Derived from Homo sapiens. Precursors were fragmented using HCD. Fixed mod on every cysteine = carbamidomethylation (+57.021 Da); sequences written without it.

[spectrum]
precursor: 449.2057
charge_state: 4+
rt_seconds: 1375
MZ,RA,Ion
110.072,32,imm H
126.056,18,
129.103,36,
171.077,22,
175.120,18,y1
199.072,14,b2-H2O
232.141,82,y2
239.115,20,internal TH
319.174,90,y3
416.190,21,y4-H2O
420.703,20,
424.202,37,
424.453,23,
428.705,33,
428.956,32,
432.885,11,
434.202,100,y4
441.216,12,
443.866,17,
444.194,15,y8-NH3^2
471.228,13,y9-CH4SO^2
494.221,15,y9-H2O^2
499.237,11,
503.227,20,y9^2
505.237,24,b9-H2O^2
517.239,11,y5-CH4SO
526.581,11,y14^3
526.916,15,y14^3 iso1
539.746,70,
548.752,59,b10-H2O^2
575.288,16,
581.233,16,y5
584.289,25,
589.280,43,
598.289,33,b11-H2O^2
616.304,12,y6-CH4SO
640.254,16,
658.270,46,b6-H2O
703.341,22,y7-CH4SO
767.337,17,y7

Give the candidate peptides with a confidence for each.
1. ESSDKEITHSVM[+15.9949]DSGR (confidence 0.99)